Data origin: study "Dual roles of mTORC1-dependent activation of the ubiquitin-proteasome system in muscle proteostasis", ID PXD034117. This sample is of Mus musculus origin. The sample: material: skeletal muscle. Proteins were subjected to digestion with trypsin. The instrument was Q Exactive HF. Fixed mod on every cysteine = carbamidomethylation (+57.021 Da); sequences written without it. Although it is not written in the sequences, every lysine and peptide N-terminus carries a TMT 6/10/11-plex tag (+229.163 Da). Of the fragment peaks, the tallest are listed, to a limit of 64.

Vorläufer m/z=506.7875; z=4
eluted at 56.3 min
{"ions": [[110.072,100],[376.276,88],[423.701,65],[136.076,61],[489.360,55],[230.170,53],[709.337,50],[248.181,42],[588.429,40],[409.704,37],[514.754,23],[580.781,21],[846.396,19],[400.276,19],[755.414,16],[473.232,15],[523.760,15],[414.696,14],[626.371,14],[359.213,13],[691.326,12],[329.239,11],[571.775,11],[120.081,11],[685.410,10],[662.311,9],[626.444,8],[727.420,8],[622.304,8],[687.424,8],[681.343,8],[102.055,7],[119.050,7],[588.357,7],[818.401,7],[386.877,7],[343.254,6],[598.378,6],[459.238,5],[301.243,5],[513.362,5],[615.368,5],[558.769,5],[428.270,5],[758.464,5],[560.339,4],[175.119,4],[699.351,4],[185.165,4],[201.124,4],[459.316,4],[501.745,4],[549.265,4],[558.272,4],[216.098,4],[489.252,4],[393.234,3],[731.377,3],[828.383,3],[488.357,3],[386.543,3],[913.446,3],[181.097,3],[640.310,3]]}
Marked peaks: y1+ (376.276), y2+ (489.360), y3+ (588.429), b1+ (393.234), b4+ (622.304), b5+ (709.337), b6+ (846.396), b6++ (423.701), b7++ (473.232), b8++ (523.760), b9++ (580.781), b10++ (662.311), b5-H2O+ (691.326), b6-H2O+ (828.383), b6-H2O++ (414.696), b8-H2O++ (514.754), b9-H2O++ (571.775), a5+ (681.343), a6+ (818.401), int(VT) (201.124), int(TN) (216.098), H immonium (110.072), Y immonium (136.076), cleaved tag (230.170)
First choice: YDGGSHVTNYIVLK
Match confidence: high, 99%
Elemental formula: C87[13C]8H148N20[15N]2O26
Calculated monoisotopic mass: 2023.1144 Da
Mass error: +3.2 ppm
Explained intensity: 68%
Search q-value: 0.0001
Precursor neutral mass: 2023.121 Da